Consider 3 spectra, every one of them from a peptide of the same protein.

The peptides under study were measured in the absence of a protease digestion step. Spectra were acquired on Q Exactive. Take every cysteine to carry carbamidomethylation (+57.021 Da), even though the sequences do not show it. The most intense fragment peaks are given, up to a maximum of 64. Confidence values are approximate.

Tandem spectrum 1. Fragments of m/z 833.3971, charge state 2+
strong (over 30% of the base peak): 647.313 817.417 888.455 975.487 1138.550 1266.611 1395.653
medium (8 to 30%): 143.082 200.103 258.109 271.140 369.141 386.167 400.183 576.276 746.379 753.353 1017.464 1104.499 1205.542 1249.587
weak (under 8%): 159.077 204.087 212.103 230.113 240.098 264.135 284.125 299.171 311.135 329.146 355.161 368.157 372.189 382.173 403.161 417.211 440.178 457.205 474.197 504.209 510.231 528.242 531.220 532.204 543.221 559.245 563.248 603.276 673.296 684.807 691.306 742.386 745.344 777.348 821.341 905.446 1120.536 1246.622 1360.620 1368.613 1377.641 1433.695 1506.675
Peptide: AAQEQYSAAVARGESAG
Probability: 99%
Could also be: -
Fragment ions: 143.082 (b2); 159.077 (int. SA); 200.103 (int. AQ); 212.103 (int. SAA-H2O); 230.113 (int. SAA); 240.098 (int. QE-H2O); 258.109 (int. QE); 271.140 (b3); 311.135 (int. AQE-H2O); 329.146 (int. AQE); 368.157 (int. QEQ-H2O); 372.189 (a4); 382.173 (b4-H2O); 386.167 (int. QEQ); 400.183 (b4); 457.205 (int. AQEQ); 510.231 (b5-H2O); 528.242 (b5); 559.245 (y6-NH3); 576.276 (y6); 647.313 (y7); 673.296 (b6-H2O); 691.306 (b6); 746.379 (y8); 753.353 (y15-H2O++); 817.417 (y9); 888.455 (y10); 975.487 (y11); 1120.536 (y12-H2O); 1138.550 (y12); 1246.622 (b12); 1249.587 (y13-NH3); 1266.611 (y13); 1377.641 (y14-H2O); 1395.653 (y14); 1506.675 (y15-NH3)

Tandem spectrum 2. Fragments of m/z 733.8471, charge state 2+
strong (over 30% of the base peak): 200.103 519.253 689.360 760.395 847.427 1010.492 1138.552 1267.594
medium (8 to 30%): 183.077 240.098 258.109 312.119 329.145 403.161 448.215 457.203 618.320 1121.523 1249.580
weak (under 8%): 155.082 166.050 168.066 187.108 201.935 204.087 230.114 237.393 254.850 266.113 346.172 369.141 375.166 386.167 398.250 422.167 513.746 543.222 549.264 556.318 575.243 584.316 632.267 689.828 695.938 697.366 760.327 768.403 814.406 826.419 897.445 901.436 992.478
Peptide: AQEQYSAAVARGES
Probability: 99%
Could also be: -
Fragment ions: 183.077 (b2-NH3); 200.103 (b2); 230.114 (int. SAA); 240.098 (int. QE-H2O); 258.109 (int. QE); 312.119 (b3-NH3); 329.145 (b3); 386.167 (int. QEQ); 398.250 (int. AVAR); 448.215 (y4); 457.203 (b4); 519.253 (y5); 618.320 (y6); 689.360 (y7); 760.327 (b7-H2O); 760.395 (y8); 847.427 (y9); 992.478 (y10-H2O); 1010.492 (y10); 1121.523 (y11-NH3); 1138.552 (y11); 1249.580 (y12-H2O); 1267.594 (y12)

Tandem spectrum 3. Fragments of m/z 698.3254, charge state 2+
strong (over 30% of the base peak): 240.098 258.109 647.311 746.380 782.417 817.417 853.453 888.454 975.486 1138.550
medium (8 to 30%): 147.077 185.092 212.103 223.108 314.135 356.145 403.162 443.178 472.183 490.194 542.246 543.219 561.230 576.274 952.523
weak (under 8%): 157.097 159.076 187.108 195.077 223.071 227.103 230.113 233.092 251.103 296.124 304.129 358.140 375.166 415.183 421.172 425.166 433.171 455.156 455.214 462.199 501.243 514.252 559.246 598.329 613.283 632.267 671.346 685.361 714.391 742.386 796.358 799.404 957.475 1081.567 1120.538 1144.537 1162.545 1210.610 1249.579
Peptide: EQYSAAVARGESAG
Probability: 90%
Could also be: -
Fragment ions: 147.077 (y2); 159.076 (int. SA); 223.108 (int. YS-CO); 230.113 (a2); 233.092 (int. YS-H2O); 240.098 (b2-H2O); 251.103 (int. YS); 258.109 (b2); 403.162 (b3-H2O); 421.172 (b3); 490.194 (b4-H2O); 559.246 (y6-NH3); 561.230 (b5-H2O); 576.274 (y6); 632.267 (b6-H2O); 647.311 (y7); 746.380 (y8); 799.404 (y9-H2O); 817.417 (y9); 888.454 (y10); 957.475 (y11-H2O); 975.486 (y11); 1120.538 (y12-H2O); 1138.550 (y12); 1144.537 (b11-H2O); 1162.545 (b11); 1249.579 (b12)

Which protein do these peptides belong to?
Inter-alpha-trypsin inhibitor heavy chain H4 (ITIH4, Q3T052, Bos taurus).

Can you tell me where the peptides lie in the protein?
AAQEQYSAAVARGESAG (101-117), AQEQYSAAVARGES (102-115), EQYSAAVARGESAG (104-117).

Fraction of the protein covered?
The protein has 916 residues and they cover 17 of them (2%).